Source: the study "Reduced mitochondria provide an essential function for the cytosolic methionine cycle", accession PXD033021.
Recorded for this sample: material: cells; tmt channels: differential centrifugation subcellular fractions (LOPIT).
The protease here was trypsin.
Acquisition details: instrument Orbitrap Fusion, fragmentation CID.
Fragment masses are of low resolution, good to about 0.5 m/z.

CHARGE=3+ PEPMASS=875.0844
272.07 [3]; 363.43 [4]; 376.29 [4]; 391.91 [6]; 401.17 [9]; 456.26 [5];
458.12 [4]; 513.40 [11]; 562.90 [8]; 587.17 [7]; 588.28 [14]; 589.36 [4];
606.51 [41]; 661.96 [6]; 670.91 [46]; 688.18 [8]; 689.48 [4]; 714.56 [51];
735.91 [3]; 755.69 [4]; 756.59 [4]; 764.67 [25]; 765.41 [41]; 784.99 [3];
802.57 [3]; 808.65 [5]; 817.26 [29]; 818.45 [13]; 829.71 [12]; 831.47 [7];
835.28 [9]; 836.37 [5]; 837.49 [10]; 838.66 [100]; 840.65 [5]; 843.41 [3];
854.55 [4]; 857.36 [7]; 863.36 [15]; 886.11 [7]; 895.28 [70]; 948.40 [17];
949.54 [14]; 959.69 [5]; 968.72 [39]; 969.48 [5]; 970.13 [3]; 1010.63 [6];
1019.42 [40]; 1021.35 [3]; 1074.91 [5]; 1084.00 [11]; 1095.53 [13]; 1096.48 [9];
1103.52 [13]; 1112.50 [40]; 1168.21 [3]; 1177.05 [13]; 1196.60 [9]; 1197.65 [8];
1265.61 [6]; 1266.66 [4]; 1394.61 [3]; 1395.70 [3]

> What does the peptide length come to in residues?
It contains 22 residues.

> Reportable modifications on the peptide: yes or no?
Yes: acetylation on the N-terminus and a TMT 6/10/11-plex tag on K22.

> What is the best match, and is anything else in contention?
[Acetyl]-ASAEGETFLFTSESVNEGHPDK[TMT6plex] - very strong, 99%

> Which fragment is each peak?
272.07 (b3); 363.43 (y4++); 376.29 (y1); 391.91 (y5++); 401.17 (b4); 456.26 (y6++); 458.12 (b5); 513.40 (y7++); 562.90 (y8++); 587.17 (b6); 588.28 (y3); 589.36 (y3 isotope); 606.51 (y9++); 670.91 (y10++); 688.18 (b7); 714.56 (y11++); 764.67 (y12++); 817.26 (b8-H2O); 818.45 (b8-H2O isotope); 829.71 (y13-H2O++ or y13-NH3++); 835.28 (b8); 836.37 (b8 isotope); 837.49 (y21+++); 838.66 (y13++); 895.28 (y14++); 948.40 (b9); 968.72 (y15++); 1019.42 (y16++); 1084.00 (y17++); 1095.53 (b10); 1096.48 (b10 isotope); 1103.52 (y18-NH3++ or y18-H2O++); 1112.50 (y18++); 1177.05 (y19++); 1196.60 (b11); 1197.65 (b11 isotope); 1265.61 (b12-H2O); 1266.66 (b12-H2O isotope); 1394.61 (b13-H2O); 1395.70 (b13-H2O isotope)